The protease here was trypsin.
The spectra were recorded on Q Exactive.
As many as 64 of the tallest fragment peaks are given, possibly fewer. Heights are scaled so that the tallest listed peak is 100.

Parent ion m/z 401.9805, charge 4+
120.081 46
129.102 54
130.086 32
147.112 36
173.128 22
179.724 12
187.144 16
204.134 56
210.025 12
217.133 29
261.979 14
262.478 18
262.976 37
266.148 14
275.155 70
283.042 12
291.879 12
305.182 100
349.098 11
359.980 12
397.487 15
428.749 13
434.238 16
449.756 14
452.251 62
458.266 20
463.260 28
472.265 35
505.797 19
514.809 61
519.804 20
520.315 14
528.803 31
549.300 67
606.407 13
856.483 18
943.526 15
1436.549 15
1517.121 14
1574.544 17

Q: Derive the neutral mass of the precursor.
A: Taking the proton mass 1.00728 off the m/z and then multiplying by 4 gives 1603.893 Da.

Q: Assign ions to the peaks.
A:
- y3, 305.182
- y5^2+, 275.155
- y5, 549.300
- y4, 452.251
- y2, 204.134
- y1-18, 129.102
- imm(F), 120.081
- y1, 147.112
- b8^2+, 472.265
- y1-17, 130.086
- b9^2+, 528.803
- b8-18^2+, 463.260
- b9-18^2+, 519.804
- b7, 856.483
- b11^3+, 434.238
- b8, 943.526
- y5-18^2+, 266.148
- b7^2+, 428.749

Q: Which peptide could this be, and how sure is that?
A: LDRKTLESLPFTGK - 0.99

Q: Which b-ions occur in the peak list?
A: b7, b8, b9 and b11.

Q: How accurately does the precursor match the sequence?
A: Theoretical m/z = 401.9806, thus error = -0.3 ppm.

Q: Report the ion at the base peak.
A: Peak at m/z 305.182, assigned y3: the last 3 residues (TGK), charge 1+.